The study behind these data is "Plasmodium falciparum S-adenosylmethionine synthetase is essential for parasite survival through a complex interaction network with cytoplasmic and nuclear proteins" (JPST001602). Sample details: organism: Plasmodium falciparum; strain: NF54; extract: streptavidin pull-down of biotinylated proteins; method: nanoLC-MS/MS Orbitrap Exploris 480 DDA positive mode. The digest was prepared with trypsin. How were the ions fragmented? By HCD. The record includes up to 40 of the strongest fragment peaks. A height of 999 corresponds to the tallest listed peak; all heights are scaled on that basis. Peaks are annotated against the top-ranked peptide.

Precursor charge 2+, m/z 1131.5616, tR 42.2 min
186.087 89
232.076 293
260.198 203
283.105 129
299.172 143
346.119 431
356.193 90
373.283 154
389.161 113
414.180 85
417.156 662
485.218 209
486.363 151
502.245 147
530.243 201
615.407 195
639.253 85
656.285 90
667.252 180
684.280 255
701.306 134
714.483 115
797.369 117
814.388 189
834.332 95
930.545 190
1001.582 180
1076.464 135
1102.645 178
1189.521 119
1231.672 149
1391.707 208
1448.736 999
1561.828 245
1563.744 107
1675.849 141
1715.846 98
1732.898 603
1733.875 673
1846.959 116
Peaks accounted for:
186.087	int(NA)
232.076	b2
260.198	y2
299.172	int(NAL)
346.119	b3
356.193	int(NALG)
373.283	y3
389.161	a4
417.156	b4
486.363	y4
502.245	a5
530.243	b5
615.407	y5
684.280	b7-NH3
701.306	b7
714.483	y6
797.369	b8-NH3
814.388	b8
930.545	y8
1001.582	y9
1102.645	y10
1231.672	y11
1391.707	y12
1448.736	y13
1561.828	y14
1675.849	y15
1715.846	y16-NH3
1732.898	y16
What it could be: {"AC(+57.02)NALGNIGC(+57.02)ETASEVELLIK": 0.99}
Elemental formula: C94H160N26O34S2
Calculated mass: 2261.1032 Da
Precursor error: +2.4 ppm
Bonds covered: 17 of 20
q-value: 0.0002
Stretches of unproven order: A1-C2, S14-E15, I20-K21